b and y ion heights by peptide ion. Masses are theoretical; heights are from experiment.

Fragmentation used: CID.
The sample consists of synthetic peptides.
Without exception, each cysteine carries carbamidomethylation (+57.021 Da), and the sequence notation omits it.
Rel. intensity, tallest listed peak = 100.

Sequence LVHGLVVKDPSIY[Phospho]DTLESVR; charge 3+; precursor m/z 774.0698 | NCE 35
1) 704.394:100 y6
2) 680.313:51 y11++
3) 985.995:45 y17++
4) 900.943:20 y15++
5) 957.485:18 y16++
6) 851.408:16 y14++
7) 961.583:15 b9
8) 737.827:11 y12++
9) 1054.525:10 y18++
10) 1062.450:10 y8
11) 619.393:9 b6
12) 718.461:9 b7
13) 520.324:7 b5
14) 751.394:7 b13++
15) 1359.619:7 y11
16) 350.219:6 b3
17) 801.874:6 y13++
18) 859.432:6 b15++
19) 361.219:5 y3
20) 588.271:5 y9++
21) 603.346:5 y5
22) 819.421:5 y7
23) 407.240:4 b4
24) 490.262:4 y4
25) 629.880:4 b12++
26) 846.556:4 b8
27) 915.974:4 b16++
28) 980.495:4 b17++
29) 631.787:3 y10++
30) 1175.534:3 y9
31) 481.295:2 b9++
32) 529.821:2 b10++
33) 573.338:2 b11++
34) 808.908:2 b14++
35) 1024.011:2 b18++
36) 1145.668:2 b11
37) 1262.566:2 y10
38) 1474.646:2 y12
39) 410.214:1 y7++
40) 1073.545:1 b19++

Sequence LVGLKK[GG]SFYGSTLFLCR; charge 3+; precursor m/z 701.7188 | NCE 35
1) 945.998:100 y15++
2) 595.302:86 y4
3) 953.487:45 y8
4) 754.927:35 b13++
5) 708.386:31 y5
6) 809.434:28 y6
7) 575.835:27 b9++
8) 448.234:25 y3
9) 896.466:20 y7
10) 828.461:19 b14++
11) 987.599:19 b8
12) 647.861:16 b11++
13) 885.003:16 b15++
14) 1116.551:15 y9
15) 860.946:14 y13++
16) 558.779:13 y9++
17) 335.150:11 y2
18) 494.303:10 b8++
19) 604.345:10 b10++
20) 965.019:10 b16++
21) 995.533:10 y16++
22) 632.313:8 y10++
23) 383.265:6 b4
24) 840.530:6 b7
25) 917.488:6 y14++
26) 213.160:5 b2
27) 270.181:5 b3
28) 477.247:4 y8++
29) 796.898:4 y12++
30) 511.360:3 b5
31) 753.498:3 b6
32) 1150.662:3 b9
33) 1207.683:3 b10
34) 354.697:2 y5++
35) 377.253:2 b6++
36) 405.221:1 y6++

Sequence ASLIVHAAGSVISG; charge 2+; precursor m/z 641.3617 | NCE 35
1) 560.330:100 b12++
2) 603.846:55 b13++
3) 1006.568:49 b11
4) 503.788:44 b11++
5) 1119.652:22 b12
6) 907.500:21 b10
7) 763.446:19 b8
8) 605.843:16 y13++
9) 590.314:15 y7
10) 519.277:12 y6
11) 276.155:10 y3
12) 562.327:10 y12++
13) 621.372:10 b6
14) 798.410:9 y9
15) 897.479:9 y10
16) 820.468:8 b9
17) 375.224:7 y4
18) 462.256:7 y5
19) 484.313:6 b5
20) 454.253:5 b10++
21) 692.409:5 b7
22) 410.737:4 b9++
23) 505.785:4 y11++
24) 1010.563:4 y11
25) 385.245:3 b4
26) 272.160:2 b3
27) 346.708:2 b7++
28) 382.227:2 b8++
29) 399.709:2 y9++
30) 661.352:2 y8

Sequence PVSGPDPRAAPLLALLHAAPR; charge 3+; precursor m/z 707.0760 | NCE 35
1) 783.983:100 y15++
2) 962.050:28 y19++
3) 784.962:26 b16++
4) 671.878:24 b14++
5) 553.262:23 b6
6) 551.305:20 y5
7) 664.389:13 y6
8) 728.420:10 b15++
9) 414.246:9 y4
10) 636.359:9 b13++
11) 853.491:9 b17++
12) 889.010:9 b18++
13) 924.528:8 b19++
14) 523.275:6 b11++
15) 579.817:5 b12++
16) 777.473:5 y7
17) 848.510:5 y8
18) 890.023:5 y17++
19) 918.534:5 y18++
20) 276.156:3 y5++
21) 343.209:3 y3
22) 621.888:3 y12++
23) 650.314:3 b7
24) 948.490:3 b10
25) 1011.584:3 y20++
26) 272.172:2 y2
27) 481.301:2 y9++
28) 586.369:2 y11++
29) 657.406:2 y13++
30) 1568.916:2 b16
31) 284.160:1 b3
32) 332.698:1 y6++
33) 341.182:1 b4
34) 877.453:1 b9
35) 1158.627:1 b12
36) 1342.748:1 b14